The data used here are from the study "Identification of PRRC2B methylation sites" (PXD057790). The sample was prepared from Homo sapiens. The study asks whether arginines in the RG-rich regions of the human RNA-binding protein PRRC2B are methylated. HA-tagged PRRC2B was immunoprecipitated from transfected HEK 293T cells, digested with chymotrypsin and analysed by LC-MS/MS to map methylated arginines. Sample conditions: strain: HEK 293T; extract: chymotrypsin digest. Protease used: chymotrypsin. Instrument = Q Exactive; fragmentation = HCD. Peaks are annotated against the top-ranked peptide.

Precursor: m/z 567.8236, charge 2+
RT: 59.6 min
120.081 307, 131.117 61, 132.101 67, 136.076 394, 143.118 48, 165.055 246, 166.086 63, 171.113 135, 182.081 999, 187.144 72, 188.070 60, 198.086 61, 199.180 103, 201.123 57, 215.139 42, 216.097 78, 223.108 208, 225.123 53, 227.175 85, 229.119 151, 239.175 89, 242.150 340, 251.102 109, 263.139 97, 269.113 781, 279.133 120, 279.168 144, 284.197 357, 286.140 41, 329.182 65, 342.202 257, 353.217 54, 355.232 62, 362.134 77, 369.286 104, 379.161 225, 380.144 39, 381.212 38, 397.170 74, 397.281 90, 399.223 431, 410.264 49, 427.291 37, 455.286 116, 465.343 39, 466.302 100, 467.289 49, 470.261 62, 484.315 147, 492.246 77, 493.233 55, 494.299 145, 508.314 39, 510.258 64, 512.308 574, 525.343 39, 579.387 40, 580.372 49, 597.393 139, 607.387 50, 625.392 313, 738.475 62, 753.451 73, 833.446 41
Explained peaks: 136.076 [immonium Y] | 143.118 [a2] | 171.113 [b2] | 182.081 [y1] | 198.086 [internal-QS-H2O] | 199.180 [internal-II-CO] | 201.123 [internal-ID-CO] | 216.097 [internal-QS] | 227.175 [internal-II] | 229.119 [internal-ID] | 242.150 [internal-LQ] | 251.102 [y2-H2O] | 269.113 [y2] | 284.197 [b3] | 329.182 [internal-LQS] | 342.202 [internal-IID] | 355.232 [internal-ILQ] | 369.286 [a4] | 379.161 [y3-H2O] | 380.144 [y3-NH3] | 397.170 [y3] | 397.281 [b4] | 399.223 [internal-GIID] | 455.286 [internal-IIDI] | 470.261 [internal-DILQ] | 484.315 [a5] | 492.246 [y4-H2O] | 493.233 [y4-NH3] | 494.299 [b5-H2O] | 510.258 [y4] | 512.308 [b5] | 597.393 [a6] | 607.387 [b6-H2O] | 625.392 [b6] | 738.475 [b7] | 833.446 [y7-H2O]
Best match: IGIIDILQSY 99%
Modified residues: none
Theoretical neutral mass: 1133.6332 Da
Precursor error: -0.5 ppm
Matched intensity: 75%
Backbone bonds with an ion: 8 of 9
Stretches of unproven order: I1-G2